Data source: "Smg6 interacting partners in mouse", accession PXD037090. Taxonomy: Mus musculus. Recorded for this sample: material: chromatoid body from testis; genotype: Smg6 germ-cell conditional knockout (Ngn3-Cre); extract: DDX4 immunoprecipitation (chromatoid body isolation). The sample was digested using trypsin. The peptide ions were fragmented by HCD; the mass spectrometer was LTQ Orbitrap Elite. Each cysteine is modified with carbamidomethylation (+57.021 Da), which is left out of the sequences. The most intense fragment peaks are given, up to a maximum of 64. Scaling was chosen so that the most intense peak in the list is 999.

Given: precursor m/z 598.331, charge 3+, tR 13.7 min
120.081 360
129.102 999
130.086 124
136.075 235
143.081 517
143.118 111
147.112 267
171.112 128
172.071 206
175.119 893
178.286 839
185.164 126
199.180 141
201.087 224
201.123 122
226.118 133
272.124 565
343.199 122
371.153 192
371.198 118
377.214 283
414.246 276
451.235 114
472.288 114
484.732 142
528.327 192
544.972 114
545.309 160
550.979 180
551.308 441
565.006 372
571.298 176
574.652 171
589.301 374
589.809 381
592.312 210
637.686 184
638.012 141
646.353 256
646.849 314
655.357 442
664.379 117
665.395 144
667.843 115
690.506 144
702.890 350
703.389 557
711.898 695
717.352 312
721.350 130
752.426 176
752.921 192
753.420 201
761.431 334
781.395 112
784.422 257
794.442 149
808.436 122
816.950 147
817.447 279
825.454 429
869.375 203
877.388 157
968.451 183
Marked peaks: b(2) at 143.081, y(1) at 175.119, internal AE at 201.087, internal IS at 201.123, b(3) at 272.124, y(5)²⁺ at 377.214, y(14)³⁺ at 574.652, y(9)-H2O²⁺ at 589.809, y(10)-H2O²⁺ at 646.353, y(10)-NH3²⁺ at 646.849, y(10)²⁺ at 655.357, y(11)-H2O²⁺ at 702.890, y(11)-NH3²⁺ at 703.389, y(11)²⁺ at 711.898, y(12)-H2O²⁺ at 752.426, y(12)-NH3²⁺ at 752.921, y(5) at 753.420, y(12)²⁺ at 761.431, b(8)-H2O at 794.442, y(13)-H2O²⁺ at 816.950, y(13)-NH3²⁺ at 817.447
Hits: {"AAEVLISQLDREHRR": "probable"}
Elemental formula: C75H129N27O24 | Theoretical neutral mass: 1791.9704 Da | Explained intensity: 43% | Backbone bonds with an ion: 7 of 14 | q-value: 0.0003 | From protein: Cytoplasmic dynein 2 heavy chain 1 (Dync2h1, Q45VK7) | Location: 3170-3184 | Measured neutral mass: 1791.971 Da | Order taken from the database: I6-D10, R11-R14